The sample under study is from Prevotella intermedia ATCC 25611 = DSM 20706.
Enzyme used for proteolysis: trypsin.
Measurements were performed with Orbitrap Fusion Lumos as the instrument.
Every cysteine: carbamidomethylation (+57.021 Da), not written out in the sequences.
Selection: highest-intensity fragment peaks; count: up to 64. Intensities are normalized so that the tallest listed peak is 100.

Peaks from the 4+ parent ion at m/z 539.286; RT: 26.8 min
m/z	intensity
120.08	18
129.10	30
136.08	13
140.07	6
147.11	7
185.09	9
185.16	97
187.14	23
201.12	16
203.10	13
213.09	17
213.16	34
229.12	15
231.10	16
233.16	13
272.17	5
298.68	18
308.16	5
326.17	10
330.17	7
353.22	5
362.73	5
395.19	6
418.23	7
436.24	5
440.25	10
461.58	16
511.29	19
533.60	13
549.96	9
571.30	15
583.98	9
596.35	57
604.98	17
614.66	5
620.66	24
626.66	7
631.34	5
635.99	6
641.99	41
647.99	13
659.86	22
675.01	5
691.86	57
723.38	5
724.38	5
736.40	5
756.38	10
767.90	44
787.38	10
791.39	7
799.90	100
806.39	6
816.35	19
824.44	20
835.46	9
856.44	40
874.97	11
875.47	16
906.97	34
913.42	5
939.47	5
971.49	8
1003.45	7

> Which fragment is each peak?
* 272.17 = y2 +PR
* 596.35 = y5 +PQV
* 298.68 = y5++
* 362.73 = y6++ +K
* 436.24 = y7++ +M[Oxidation]
* 691.86 = y11++
* 461.58 = y11+++
* 756.38 = y12++ +E
* 799.90 = y13++ +S
* 533.60 = y13+++
* 856.44 = y14++ +I
* 571.30 = y14+++
* 906.97 = y15++ +T
* 604.98 = y15+++
* 971.49 = y16++ +E
* 647.99 = y16+++
* 213.16 = b2 +IV
* 659.86 = y11-CH4SO++
* 724.38 = y12-CH4SO++
* 767.90 = y13-CH4SO++
* 791.39 = y13-NH3++
* 824.44 = y14-CH4SO++
* 874.97 = y15-CH4SO++
* 185.16 = a2
* 201.12 = internal IS
* 203.10 = internal ET-CO
* 213.09 = internal ET-H2O
* 229.12 = internal VE
* 231.10 = internal ET
* 330.17 = internal VET
* 787.38 = internal PREEM[Oxidation]K
* 875.47 = y15-CH4SO++ iso1

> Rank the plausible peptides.
1. IVETISEPREEM[Oxidation]KPQVPR (99%)

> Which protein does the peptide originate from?
Polyribonucleotide nucleotidyltransferase (pnp, A0A2G9IGZ6), residues 547 to 564.

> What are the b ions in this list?
b2.